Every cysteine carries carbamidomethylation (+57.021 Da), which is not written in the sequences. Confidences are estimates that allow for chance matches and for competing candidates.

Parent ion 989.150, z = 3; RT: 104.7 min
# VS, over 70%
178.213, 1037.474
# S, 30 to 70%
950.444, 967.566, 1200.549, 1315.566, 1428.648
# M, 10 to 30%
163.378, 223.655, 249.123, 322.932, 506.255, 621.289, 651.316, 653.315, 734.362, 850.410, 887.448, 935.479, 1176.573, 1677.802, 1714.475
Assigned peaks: 506.255 y4, 621.289 y5 +D, 734.362 y6 +L, 950.444 y8 +TD, 1037.474 y9 +S, 1200.549 y10 +Y, 1315.566 y11 +D, 1428.648 y12 +L, 249.123 TF internal
Suggested sequence: IDSYLEK(+114.04)QVVTFLDYSTDLDTTER
Posterior probability: 90%
Next best: n/a
Modifications: a diglycine remnant of ubiquitin on K7; Elemental formula: C130H201N31O48; Share of listed intensity explained: 50%; Bonds covered: 8 of 23; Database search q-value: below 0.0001; Protein's organism: Homo sapiens; Measured neutral mass: 2964.428 Da

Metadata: Organism of origin: Homo sapiens. The sample: strain: HEK293T; material: cells; genotype: mysterin RING finger mutant (H4014N) overexpression; extract: K-ε-GG ubiquitin remnant peptide enrichment. For digestion, trypsin was used. Recorded with HCD fragmentation (instrument: Orbitrap Fusion Lumos).